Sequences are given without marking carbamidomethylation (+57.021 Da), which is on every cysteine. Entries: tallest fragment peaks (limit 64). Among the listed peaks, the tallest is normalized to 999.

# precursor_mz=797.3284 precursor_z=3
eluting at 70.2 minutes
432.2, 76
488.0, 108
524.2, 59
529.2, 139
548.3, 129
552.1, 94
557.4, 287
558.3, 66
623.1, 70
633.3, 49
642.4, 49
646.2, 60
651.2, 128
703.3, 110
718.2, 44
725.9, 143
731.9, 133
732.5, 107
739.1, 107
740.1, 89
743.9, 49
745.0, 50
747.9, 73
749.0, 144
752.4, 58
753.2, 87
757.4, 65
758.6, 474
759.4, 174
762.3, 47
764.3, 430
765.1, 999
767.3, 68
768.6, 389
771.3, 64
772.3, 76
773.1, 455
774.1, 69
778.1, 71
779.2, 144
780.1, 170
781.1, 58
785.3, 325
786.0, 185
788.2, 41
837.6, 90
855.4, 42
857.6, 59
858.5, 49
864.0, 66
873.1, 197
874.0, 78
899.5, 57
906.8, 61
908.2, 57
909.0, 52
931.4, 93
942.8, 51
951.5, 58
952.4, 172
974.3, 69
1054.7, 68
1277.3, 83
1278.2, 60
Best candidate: SDDGLSAAS(ph)S(ph)PEPGTSELPGDLK
Match probability: 0.55
Other contenders: SDDGLS(ph)AASS(ph)PEPGTSELPGDLK - 0.10; SDDGLSAASS(ph)PEPGT(ph)SELPGDLK - 0.10; S(ph)DDGLSAASS(ph)PEPGTSELPGDLK - 0.05
Same sequence; the site is what is uncertain.
From protein: B-cell lymphoma/leukemia 11B (Bcl11b, Q99PV8); Protein positions: 487-509; Organism: Mus musculus
Labelled peaks for the leading candidate:
mz,ion
432.2,y4+
529.2,y5+
642.4,y6+
837.6,y15++
873.1,y16++
488.0,b5+
646.2,b7+
1277.3,b12+
548.3,y11-H2O++
557.4,y11++ or b6-H2O+
931.4,b18++ or b19-H3PO4++
765.1,precursor-H3PO4+++
1278.2,b12+ iso1

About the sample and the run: The sample derives from Mus musculus. Sample conditions: material: hippocampus; time: 9 months of age; extract: TiO2-enriched phosphopeptides. The proteins underwent trypsin digestion. Spectra were recorded on LTQ Orbitrap Elite using CID fragmentation. Fragment tolerance: 0.5 m/z.